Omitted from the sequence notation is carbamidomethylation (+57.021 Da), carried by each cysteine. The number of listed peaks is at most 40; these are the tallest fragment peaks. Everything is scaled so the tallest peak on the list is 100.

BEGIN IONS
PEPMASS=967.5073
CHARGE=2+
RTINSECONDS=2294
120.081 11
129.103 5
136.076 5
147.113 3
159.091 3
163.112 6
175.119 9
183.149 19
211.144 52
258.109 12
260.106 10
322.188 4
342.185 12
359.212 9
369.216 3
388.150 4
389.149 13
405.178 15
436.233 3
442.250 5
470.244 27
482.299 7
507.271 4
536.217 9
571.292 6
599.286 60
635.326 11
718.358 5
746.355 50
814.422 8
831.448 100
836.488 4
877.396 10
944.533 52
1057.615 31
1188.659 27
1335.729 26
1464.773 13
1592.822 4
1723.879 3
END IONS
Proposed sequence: [Delta:H(2)C(2)]-LAMQEFMILPVGAANFR (highly likely)
Cleavages seen: 13 of 16 | Taxon: Homo sapiens
Identified fragments:
120.081	Imm-F
175.119	y(1)
183.149	a(2)
211.144	b(2)
258.109	int(QE)
260.106	int(MQ)
322.188	y(2)
342.185	b(3)
389.149	int(MQE)
405.178	int(QEF)
436.233	y(3)
442.250	a(4)
470.244	b(4)
507.271	y(4)
536.217	int(MQEF)
571.292	a(5)
599.286	b(5)
635.326	y(6)
718.358	a(6)
746.355	b(6)
814.422	y(8)-NH3
831.448	y(8)
877.396	b(7)
944.533	y(9)
1057.615	y(10)
1188.659	y(11)
1335.729	y(12)
1464.773	y(13)
1592.822	y(14)
1723.879	y(15)

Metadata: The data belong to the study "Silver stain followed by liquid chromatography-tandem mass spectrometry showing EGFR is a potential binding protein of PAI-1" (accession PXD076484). In terms of species, the sample is from Homo sapiens. Conditions of this sample: strain: Panc-1; material: pancreatic ductal adenocarcinoma cells; treatment: pull-down with bait Flag-PAI-1; extract: anti-Flag immunoprecipitate. The digest was prepared with trypsin. The mass spectrometer used was Q Exactive Plus, with HCD as the fragmentation method.